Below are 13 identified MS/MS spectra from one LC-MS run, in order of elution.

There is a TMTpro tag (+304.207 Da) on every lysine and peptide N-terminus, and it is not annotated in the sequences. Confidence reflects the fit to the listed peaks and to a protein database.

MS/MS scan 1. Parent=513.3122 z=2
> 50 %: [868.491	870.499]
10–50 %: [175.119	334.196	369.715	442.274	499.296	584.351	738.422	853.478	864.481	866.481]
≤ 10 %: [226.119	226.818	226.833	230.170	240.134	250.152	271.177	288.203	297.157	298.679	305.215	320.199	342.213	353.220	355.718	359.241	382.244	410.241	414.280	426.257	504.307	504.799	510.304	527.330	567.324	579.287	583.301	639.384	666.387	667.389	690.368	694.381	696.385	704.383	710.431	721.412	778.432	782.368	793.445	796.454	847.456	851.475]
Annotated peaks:
175.119	y1
288.203	y2
359.241	y3
527.330	y5
584.351	y6
442.274	b1
499.296	b2
667.389	b4
334.196	b4++
738.422	b5
369.715	b5++
426.257	b6++
271.177	y2-NH3
342.213	y3-NH3
510.304	y5-NH3
567.324	y6-NH3
414.280	a1
710.431	a5
504.307	p-H2O++
504.799	p-NH3++
226.119	int(GPA)
240.134	int(PAA)
297.157	int(GPAA)
353.220	int(PAAI)
305.215	cleaved tag
Best match: HGPAAIR (prob. 95%)
Modified residues: only the fixed ones
Calculated mass: 1024.6103 Da
Precursor error: -0.4 ppm

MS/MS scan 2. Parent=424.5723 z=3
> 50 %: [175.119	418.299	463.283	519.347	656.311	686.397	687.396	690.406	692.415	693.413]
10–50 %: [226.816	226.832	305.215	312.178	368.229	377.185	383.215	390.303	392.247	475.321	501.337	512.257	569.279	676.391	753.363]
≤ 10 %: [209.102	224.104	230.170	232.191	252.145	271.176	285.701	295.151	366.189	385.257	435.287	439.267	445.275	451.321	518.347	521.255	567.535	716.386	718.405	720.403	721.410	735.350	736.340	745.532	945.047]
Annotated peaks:
175.119	y1
312.178	y2
383.215	y3
512.257	y4
569.279	y5
656.311	y6
753.363	y7
377.185	y7++
418.299	b1
519.347	b2
295.151	y2-NH3
366.189	y3-NH3
735.350	y7-H2O
736.340	y7-NH3
501.337	b2-H2O
390.303	a1
209.102	int(AH)
305.215	cleaved tag
Best match: LTPSGEAHR (prob. 99%)
Modified residues: only the fixed ones
Calculated mass: 1270.6954 Da
Precursor error: -0.3 ppm

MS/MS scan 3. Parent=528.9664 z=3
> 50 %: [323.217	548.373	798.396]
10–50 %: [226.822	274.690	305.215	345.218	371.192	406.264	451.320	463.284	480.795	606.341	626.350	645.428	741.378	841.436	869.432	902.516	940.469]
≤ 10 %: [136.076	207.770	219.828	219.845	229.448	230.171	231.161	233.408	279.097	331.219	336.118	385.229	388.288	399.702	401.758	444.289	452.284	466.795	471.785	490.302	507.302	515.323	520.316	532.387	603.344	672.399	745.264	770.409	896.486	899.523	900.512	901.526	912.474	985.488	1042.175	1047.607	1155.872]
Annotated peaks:
451.320	y1
548.373	y2
274.690	y2++
645.428	y3
323.217	y3++
406.264	b1
463.284	b2
626.350	b3
741.378	b4
798.396	b5
869.432	b6
940.469	b7
841.436	a6
912.474	a7
279.097	int(YD)
336.118	int(GYD)
136.076	imm Y
305.215	cleaved tag
Best match: TGYDGAAPPK (prob. 99%)
Modified residues: only the fixed ones
Calculated mass: 1583.8805 Da
Precursor error: -1.9 ppm

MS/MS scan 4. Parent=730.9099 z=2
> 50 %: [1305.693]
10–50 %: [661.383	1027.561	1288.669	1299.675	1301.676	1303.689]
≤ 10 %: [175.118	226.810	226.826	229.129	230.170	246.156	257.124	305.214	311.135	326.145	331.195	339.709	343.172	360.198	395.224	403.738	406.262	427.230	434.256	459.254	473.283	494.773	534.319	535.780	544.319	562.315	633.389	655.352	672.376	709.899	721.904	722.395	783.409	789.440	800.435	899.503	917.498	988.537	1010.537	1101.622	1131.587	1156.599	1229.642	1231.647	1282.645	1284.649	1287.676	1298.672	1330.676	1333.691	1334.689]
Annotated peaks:
175.118	y1
246.156	y2
360.198	y3
473.283	y4
544.319	y5
672.376	y6
800.435	y7
899.503	y8
1027.561	y9
434.256	b1
562.315	b2
661.383	b3
789.440	b4
917.498	b5
988.537	b6
1101.622	b7
229.129	y2-NH3
343.172	y3-NH3
655.352	y6-NH3
783.409	y7-NH3
1010.537	y9-NH3
406.262	a1
534.319	a2
633.389	a3
721.904	p-H2O++
722.395	p-NH3++
427.230	int(VQQA)
305.214	cleaved tag
Best match: EQVQQALNAR (prob. 99%)
Modified residues: only the fixed ones
Calculated mass: 1459.8068 Da
Precursor error: -1.0 ppm

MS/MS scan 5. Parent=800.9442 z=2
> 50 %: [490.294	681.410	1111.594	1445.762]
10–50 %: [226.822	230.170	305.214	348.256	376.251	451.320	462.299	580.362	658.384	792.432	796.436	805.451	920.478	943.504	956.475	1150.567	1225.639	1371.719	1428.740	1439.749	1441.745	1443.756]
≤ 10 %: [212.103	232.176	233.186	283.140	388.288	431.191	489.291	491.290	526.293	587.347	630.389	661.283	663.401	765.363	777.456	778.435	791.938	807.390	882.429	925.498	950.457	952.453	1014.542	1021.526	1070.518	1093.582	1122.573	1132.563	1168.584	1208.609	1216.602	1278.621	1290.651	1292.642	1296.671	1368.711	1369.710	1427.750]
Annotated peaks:
451.320	y1
580.362	y2
681.410	y3
796.436	y4
943.504	y5
1014.542	y6
1111.594	y7
1225.639	y8
376.251	b1
490.294	b2
587.347	b3
658.384	b4
805.451	b5
920.478	b6
1021.526	b7
1150.567	b8
663.401	y3-H2O
925.498	y5-H2O
1093.582	y7-H2O
1208.609	y8-NH3
1132.563	b8-H2O
348.256	a1
462.299	a2
630.389	a4
777.456	a5
1122.573	a8
791.938	p-H2O++
792.432	p-NH3++
212.103	int(NP)
283.140	int(NPA)
431.191	int(PAFD)
661.283	int(PAFDTE)
305.214	cleaved tag
Best match: ANPAFDTEK (prob. 99%)
Modified residues: only the fixed ones
Calculated mass: 1599.8754 Da
Precursor error: -0.9 ppm

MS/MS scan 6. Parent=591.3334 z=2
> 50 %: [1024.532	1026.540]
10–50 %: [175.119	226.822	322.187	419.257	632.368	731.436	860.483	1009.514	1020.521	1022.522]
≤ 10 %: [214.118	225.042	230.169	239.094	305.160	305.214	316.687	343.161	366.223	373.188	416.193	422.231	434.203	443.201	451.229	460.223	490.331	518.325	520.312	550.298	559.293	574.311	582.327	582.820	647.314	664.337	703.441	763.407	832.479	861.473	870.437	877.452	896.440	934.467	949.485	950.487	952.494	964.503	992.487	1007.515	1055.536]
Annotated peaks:
175.119	y1
322.187	y2
451.229	y3
550.298	y4
664.337	y5
763.407	y6
419.257	b1
518.325	b2
632.368	b3
731.436	b4
860.483	b5
305.160	y2-NH3
434.203	y3-NH3
647.314	y5-NH3
490.331	a2
703.441	a4
832.479	a5
582.327	p-H2O++
582.820	p-NH3++
343.161	int(NVE)
305.214	cleaved tag
Best match: NVNVEFR (prob. 99%)
Modified residues: only the fixed ones
Calculated mass: 1180.6525 Da
Precursor error: -0.2 ppm

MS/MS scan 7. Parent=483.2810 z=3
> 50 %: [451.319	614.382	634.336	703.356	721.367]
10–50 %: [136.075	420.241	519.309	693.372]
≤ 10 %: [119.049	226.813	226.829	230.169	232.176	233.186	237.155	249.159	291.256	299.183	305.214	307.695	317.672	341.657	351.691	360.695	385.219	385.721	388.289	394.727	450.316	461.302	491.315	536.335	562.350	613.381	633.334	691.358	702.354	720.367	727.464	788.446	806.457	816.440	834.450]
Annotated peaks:
451.319	y1
614.382	y2
307.695	y2++
727.464	y3
420.241	b1
519.309	b2
634.336	b3
721.367	b4
834.450	b5
299.183	y2-NH3++
703.356	b4-H2O
816.440	b5-H2O
491.315	a2
693.372	a4
806.457	a5
136.075	imm Y
305.214	cleaved tag
Best match: DVDSIYK (prob. 99%)
Modified residues: only the fixed ones
Calculated mass: 1446.8215 Da
Precursor error: -0.3 ppm

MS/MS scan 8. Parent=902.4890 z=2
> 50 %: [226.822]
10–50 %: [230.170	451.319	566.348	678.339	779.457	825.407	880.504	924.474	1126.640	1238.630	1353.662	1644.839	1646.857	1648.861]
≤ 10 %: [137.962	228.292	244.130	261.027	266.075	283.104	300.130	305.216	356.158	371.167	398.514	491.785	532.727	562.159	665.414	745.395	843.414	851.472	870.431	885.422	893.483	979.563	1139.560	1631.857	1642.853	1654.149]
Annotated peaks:
451.319	y1
566.348	y2
665.414	y3
779.457	y4
880.504	y5
1126.640	y7
678.339	b4
825.407	b5
924.474	b6
1139.560	b8
1238.630	b9
1353.662	b10
893.483	p-H2O++
305.216	cleaved tag
Best match: GSNDFVTNVDK (prob. 99%)
Modified residues: only the fixed ones
Calculated mass: 1802.9660 Da
Precursor error: -1.4 ppm

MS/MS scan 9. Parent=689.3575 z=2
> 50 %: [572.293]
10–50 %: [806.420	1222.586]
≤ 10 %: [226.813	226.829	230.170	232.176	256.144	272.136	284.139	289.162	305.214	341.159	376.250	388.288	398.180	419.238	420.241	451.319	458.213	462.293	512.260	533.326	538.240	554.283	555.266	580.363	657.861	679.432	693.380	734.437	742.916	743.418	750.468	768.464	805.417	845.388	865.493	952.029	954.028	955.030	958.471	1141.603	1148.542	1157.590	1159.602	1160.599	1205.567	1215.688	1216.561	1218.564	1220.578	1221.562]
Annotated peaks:
289.162	y3
572.293	y5
845.388	y8
958.471	y9
420.241	b1
533.326	b2
806.420	b5
272.136	y3-NH3
458.213	y4-NH3
555.266	y5-NH3
256.144	int(PW-CO)
284.139	int(PW)
341.159	int(PWG)
398.180	int(PWGG)
305.214	cleaved tag
Best match: DLTGDPWGGR (prob. 90%)
Modified residues: only the fixed ones
Calculated mass: 1376.7009 Da
Precursor error: -0.3 ppm
Probable second peptide in the scan: AKDFEDAVEK, charge 3, m/z 688.73; its peaks: y1 451.319, y2 580.363, y3 679.432, y4 750.468, y5 865.493, y7 1141.603

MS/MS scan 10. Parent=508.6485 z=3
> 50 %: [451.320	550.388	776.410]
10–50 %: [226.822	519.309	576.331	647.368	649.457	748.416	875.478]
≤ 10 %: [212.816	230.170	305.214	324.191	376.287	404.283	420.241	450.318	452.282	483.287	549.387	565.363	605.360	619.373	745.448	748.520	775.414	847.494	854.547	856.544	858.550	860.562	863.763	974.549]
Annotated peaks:
451.320	y1
550.388	y2
649.457	y3
748.520	y4
404.283	b1
519.309	b2
576.331	b3
647.368	b4
776.410	b5
875.478	b6
974.549	b7
376.287	a1
619.373	a4
748.416	a5
305.214	cleaved tag
Best match: VDGAEVVVK (prob. 99%)
Modified residues: only the fixed ones
Calculated mass: 1522.9216 Da
Precursor error: +1.4 ppm

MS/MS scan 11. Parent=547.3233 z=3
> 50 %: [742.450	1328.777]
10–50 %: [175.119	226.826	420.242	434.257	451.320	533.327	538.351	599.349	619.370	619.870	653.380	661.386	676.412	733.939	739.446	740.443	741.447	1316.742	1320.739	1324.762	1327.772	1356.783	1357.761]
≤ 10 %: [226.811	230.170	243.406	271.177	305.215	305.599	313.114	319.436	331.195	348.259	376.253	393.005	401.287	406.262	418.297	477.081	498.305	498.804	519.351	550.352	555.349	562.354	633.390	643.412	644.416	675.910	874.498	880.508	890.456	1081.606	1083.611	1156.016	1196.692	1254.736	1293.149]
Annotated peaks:
451.320	y1
538.351	y2
653.380	y3
880.508	y5
420.242	b1
533.327	b2
661.386	b3
874.498	b5
742.450	b4-H2O
633.390	a3
305.215	cleaved tag
Best match: DIQVNIDSK (prob. 99%)
Modified residues: only the fixed ones
Calculated mass: 1638.9438 Da
Precursor error: +2.6 ppm

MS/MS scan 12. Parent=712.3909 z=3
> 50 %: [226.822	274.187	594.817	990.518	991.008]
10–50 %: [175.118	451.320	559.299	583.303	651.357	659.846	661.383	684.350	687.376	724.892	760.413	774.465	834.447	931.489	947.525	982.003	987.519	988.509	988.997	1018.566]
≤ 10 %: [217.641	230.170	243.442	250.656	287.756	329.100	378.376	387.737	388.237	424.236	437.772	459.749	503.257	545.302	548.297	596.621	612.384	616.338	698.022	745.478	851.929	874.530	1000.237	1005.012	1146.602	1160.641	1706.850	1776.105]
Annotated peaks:
175.118	y1
274.187	y2
503.257	y4
616.338	y5
687.376	y6
834.447	y7
947.525	y8
1018.566	y9
424.236	b4++
459.749	b5++
559.299	b7++
594.817	b8++
651.357	b9++
724.892	b10++
760.413	b11++
931.489	b14++
Best match: QREEAAQALFALNDVR (prob. 99%)
Modified residues: only the fixed ones
Calculated mass: 2134.1456 Da
Precursor error: +2.5 ppm

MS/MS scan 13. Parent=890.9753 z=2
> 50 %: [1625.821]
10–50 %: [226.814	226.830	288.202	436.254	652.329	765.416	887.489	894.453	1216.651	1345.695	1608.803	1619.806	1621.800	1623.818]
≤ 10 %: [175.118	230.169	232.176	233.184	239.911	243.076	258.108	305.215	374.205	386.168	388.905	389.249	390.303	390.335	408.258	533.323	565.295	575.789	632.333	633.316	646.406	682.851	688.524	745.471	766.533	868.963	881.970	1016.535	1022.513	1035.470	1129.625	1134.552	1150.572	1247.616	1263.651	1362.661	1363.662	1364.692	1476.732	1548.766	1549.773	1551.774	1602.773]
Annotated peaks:
175.118	y1
288.202	y2
887.489	y7
1016.535	y8
1129.625	y9
1216.651	y10
1345.695	y11
436.254	b1
565.295	b2
652.329	b3
765.416	b4
894.453	b5
1022.513	b6
1150.572	b7
1263.651	b8
1364.692	b9
408.258	a1
881.970	p-H2O++
386.168	int(EQQ)
305.215	cleaved tag
Best match: MESIEQQLTELR (prob. 99%)
Modified residues: only the fixed ones
Calculated mass: 1779.9361 Da
Precursor error: -0.1 ppm

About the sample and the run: Peptides were produced with trypsin as the protease. Acquisition instrument: Orbitrap Fusion Lumos.